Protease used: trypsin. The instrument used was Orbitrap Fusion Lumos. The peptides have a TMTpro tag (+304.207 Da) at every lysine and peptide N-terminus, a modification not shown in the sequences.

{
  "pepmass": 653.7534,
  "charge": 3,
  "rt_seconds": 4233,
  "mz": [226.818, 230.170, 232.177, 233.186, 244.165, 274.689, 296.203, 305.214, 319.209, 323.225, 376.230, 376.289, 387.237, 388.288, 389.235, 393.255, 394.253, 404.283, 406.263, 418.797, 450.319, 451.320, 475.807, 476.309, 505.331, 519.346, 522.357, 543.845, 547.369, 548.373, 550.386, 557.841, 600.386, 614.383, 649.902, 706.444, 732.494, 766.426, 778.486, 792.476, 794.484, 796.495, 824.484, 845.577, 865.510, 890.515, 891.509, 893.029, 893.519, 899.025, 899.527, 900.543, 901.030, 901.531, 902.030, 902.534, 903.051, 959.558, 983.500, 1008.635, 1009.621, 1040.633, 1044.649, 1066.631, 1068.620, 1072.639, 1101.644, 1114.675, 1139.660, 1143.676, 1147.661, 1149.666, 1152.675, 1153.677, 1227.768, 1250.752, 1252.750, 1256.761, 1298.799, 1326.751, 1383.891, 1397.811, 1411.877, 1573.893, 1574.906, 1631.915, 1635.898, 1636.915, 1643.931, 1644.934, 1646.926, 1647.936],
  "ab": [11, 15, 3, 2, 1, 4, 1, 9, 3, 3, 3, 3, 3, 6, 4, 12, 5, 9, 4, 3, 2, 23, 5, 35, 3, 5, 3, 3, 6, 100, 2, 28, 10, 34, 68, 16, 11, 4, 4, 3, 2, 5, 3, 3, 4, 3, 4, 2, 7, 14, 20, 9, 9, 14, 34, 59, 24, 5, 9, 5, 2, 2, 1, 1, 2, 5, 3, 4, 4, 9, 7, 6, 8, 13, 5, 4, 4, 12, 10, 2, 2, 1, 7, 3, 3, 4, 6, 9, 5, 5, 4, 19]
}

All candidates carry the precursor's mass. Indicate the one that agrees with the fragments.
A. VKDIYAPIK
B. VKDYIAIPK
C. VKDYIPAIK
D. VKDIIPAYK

Candidate B.

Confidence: 99%
Interpreted peaks: 548.37 (y2), 649.90 (b6++), 476.31 (b3++), 614.38 (b5++), 557.84 (b4++), 451.32 (y1), 706.44 (b7++), 732.49 (y4), 1298.80 (b6), 305.21 (intact tag), 404.28 (b1), 1411.88 (b7), 1227.77 (b5), 1008.64 (y6), 1114.68 (b4), 274.69 (y2++), 778.49 (y8++), 376.29 (a1), 418.80 (b2++), 845.58 (y5), 824.48 (int(KDYI)), 1383.89 (a7)